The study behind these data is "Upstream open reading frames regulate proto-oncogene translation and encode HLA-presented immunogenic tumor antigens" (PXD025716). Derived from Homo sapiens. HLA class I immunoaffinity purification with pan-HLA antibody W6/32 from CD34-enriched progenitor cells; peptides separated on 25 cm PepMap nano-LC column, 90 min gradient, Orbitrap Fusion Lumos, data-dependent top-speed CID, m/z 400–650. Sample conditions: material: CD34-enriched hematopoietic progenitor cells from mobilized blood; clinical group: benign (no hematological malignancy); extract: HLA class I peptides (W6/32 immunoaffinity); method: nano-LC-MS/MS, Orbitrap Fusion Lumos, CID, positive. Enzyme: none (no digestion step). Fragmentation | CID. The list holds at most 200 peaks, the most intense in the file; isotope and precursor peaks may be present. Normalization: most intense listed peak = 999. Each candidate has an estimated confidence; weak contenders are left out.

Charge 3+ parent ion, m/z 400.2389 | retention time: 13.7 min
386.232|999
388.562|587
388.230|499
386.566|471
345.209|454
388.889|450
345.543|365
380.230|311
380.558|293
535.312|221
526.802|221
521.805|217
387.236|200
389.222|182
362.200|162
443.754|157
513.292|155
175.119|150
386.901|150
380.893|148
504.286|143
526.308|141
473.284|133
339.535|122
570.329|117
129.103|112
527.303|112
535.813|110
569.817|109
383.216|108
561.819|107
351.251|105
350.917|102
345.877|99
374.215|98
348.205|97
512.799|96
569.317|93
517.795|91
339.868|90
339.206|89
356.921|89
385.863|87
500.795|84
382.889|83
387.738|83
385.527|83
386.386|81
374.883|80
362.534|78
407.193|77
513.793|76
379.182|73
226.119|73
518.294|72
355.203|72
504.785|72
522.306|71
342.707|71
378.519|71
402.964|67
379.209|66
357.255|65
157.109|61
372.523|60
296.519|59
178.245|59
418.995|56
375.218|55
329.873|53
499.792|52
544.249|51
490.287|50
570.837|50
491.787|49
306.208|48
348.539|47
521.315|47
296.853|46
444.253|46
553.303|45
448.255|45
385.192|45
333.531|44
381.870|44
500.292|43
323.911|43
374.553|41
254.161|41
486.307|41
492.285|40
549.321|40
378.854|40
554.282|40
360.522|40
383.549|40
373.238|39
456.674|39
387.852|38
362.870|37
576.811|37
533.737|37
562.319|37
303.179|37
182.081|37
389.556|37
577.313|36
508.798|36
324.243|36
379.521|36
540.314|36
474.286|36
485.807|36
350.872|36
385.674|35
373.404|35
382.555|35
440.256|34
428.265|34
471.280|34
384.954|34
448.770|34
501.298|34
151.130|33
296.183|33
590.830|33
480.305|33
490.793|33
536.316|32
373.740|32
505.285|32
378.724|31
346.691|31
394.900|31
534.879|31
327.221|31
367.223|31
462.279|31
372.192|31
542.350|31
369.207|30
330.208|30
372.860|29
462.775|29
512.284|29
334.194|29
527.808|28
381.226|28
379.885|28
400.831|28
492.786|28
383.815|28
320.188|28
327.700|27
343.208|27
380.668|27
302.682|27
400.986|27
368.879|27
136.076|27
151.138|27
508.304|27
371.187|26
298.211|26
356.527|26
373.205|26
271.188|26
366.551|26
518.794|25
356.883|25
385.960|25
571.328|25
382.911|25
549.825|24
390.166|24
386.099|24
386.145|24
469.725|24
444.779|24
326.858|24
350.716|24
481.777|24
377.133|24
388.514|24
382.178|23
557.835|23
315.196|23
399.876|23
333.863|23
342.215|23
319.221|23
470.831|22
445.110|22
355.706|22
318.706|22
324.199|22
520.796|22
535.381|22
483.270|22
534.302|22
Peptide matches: {"RRWARVAQR": "99%"}
Mods: none; Molecular formula: C51H87N23O11; Theoretical neutral mass: 1197.6955 Da; Mass error: -0.6 ppm; Explained intensity: 15%; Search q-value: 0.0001; Neutral mass: 1197.695 Da; Order taken from the database: none
Interpreted peaks: y8 2+ = 521.805, y7 2+ = 443.754, y8-NH3 2+ = 513.292, y1 = 175.119, b8-NH3 2+ = 504.286, y4 = 473.284, b4 = 570.329, y3 = 374.215, y8 3+ = 348.205, b8 2+ = 512.799, y8-NH3 2+ iso1 = 513.793, b5-NH3 2+ = 355.203, b8-NH3 2+ iso1 = 504.785, y8 2+ iso1 = 522.306, b2 2+ = 157.109, y3 iso1 = 375.218, y8 3+ iso1 = 348.539, y7 2+ iso1 = 444.253, b4-NH3 = 553.303, y2 = 303.179, y4 iso1 = 474.286, b7-NH3 2+ = 440.256, b7 2+ = 448.770, b2-NH3 = 296.183, b8-NH3 2+ iso2 = 505.285, b4 iso1 = 571.328, y6 2+ = 350.716, y5 2+ = 315.196, b5-NH3 2+ iso1 = 355.706